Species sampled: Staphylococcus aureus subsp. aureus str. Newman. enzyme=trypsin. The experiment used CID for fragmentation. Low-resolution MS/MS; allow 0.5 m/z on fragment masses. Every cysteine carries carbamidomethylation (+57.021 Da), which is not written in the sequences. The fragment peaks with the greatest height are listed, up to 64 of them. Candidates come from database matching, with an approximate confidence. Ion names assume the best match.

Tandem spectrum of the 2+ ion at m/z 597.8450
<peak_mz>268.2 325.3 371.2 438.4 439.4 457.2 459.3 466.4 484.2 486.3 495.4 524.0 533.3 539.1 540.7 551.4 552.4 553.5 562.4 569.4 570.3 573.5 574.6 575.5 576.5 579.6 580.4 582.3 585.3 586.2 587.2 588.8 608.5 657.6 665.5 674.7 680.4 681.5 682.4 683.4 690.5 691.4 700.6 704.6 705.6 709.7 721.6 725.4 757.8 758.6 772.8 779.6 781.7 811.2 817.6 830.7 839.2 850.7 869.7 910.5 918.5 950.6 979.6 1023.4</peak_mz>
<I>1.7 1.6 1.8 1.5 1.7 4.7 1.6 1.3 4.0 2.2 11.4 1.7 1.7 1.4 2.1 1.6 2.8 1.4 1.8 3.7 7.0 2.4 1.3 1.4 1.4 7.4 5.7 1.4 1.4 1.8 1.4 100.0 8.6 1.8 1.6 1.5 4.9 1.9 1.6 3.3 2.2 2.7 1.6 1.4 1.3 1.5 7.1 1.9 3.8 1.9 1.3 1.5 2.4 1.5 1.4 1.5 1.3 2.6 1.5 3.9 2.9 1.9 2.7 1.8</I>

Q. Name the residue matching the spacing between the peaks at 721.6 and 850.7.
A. Difference 129.1, in line with glutamate (E) (residue mass 129.0).

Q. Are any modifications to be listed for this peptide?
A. Yes, the peptide carries a heavy SILAC label on K10.

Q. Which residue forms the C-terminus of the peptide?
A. Residue: lysine (K).

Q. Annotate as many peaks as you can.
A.
495.4	y4
608.5	y5
721.6	y6
850.7	y7
979.6	y8
457.2	b4-NH3
569.4	b5-H2O
570.3	b5-NH3
683.4	b6-NH3
910.5	b8-NH3
588.8	parent-H2O++

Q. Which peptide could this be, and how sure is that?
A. {"QSEELINIIK[+8.0142]": "99%"}

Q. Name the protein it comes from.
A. Pyridine nucleotide-disulfide oxidoreductase (NWMN_0557, A0A0H3KB76), residues 399 to 408.